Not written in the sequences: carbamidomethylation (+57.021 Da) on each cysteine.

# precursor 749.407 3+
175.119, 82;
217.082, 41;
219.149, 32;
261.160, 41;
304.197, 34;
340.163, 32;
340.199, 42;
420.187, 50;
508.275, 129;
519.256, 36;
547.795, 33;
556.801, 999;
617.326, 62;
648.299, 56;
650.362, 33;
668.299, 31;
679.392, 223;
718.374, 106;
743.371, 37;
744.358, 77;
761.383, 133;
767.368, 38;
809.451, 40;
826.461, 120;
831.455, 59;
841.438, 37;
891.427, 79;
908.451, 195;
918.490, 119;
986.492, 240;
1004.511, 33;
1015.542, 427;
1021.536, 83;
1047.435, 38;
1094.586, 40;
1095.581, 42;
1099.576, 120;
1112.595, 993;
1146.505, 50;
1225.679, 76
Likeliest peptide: FSNAVEIFILPPSLTALEER, probability 0.99
Cleavages seen: 13 of 19 | Taxon: Cupriavidus necator | Observed mass: 2245.199 Da | Order not fixed by the main ion series: F1-A4, A16-E19
Ions assigned: {"y10 2+": 556.801, "y10": 1112.595, "y9": 1015.542, "b8": 908.451, "b7": 761.383, "y9 2+": 508.275, "y8": 918.490, "y6": 718.374, "b9": 1021.536, "y1": 175.119, "b8-NH3": 891.427, "b7-NH3": 744.358, "y11": 1225.679, "y5": 617.326, "y7": 831.455, "b6": 648.299, "b4": 420.187, "y10-H2O 13C": 1095.581, "int IF": 261.160, "y10-H2O": 1094.586, "b7-H2O": 743.371, "b5": 519.256, "b9-NH3": 1004.511, "y10-H2O 2+": 547.795}

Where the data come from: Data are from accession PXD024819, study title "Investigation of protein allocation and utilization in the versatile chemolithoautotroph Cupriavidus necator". Sample from Cupriavidus necator H16. The sample: strain: H16 (DSM 428); genome: GCA_000009285.2; material: whole cells; setting: chemostat steady state; medium: minimal medium, ammonium limitation (fructose carbon source); dilution rate: 0.25 per hour. The protease used was trypsin. Instrument = Q Exactive HF; fragmentation = HCD.